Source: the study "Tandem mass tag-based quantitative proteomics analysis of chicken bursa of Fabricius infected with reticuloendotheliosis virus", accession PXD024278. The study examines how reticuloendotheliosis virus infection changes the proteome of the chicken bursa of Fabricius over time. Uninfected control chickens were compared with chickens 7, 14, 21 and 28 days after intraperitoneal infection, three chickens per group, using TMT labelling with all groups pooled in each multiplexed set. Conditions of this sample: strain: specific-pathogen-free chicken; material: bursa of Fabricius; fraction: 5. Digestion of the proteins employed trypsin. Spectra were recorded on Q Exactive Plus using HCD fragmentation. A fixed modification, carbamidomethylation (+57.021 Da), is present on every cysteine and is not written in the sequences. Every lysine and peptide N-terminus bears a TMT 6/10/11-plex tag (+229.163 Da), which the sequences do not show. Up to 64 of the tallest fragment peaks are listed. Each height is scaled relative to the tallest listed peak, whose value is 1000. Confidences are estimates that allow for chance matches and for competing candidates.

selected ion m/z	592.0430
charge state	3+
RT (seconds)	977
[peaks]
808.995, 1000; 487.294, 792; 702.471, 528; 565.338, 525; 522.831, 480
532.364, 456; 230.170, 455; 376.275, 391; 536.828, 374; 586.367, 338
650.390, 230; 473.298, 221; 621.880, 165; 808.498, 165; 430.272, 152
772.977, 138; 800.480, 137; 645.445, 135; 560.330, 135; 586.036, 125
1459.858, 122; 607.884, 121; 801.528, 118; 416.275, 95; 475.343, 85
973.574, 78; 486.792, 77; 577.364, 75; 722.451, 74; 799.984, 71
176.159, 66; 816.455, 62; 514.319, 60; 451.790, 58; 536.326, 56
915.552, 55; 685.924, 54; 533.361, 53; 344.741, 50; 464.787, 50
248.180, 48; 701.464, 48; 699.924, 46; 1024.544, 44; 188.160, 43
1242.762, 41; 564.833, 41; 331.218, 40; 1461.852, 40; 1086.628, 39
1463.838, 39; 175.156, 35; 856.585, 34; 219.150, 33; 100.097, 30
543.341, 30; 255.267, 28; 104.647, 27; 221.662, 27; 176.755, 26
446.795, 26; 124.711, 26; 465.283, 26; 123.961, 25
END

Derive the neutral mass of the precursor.
Neutral mass: 1773.107 Da; formula: (m/z − 1.00728) × 3.

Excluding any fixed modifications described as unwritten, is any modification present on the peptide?
Negative.

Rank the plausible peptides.
TKGNNVGLGVK
Chance of being right: 99%

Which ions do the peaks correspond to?
376.275 (y1 +K) | 475.343 (y2 +V) | 532.364 (y3 +G) | 645.445 (y4 +L) | 702.471 (y5 +G) | 801.528 (y6 +V) | 722.451 (y10(2+)) | 331.218 (b1 +T) | 344.741 (b2(2+) +K) | 430.272 (b4(2+) +GN) | 973.574 (b5 +N) | 487.294 (b5(2+)) | 536.828 (b6(2+) +V) | 565.338 (b7(2+) +G) | 1242.762 (b8 +L) | 621.880 (b8(2+)) | 650.390 (b9(2+) +G) | 699.924 (b10(2+) +V) | 586.036 (precursor-H2O(3+)) | 586.367 (precursor-NH3(3+)) | 230.170 (tag ion)

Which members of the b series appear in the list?
b1, b2, b4, b5, b6, b7, b8, b9 and b10.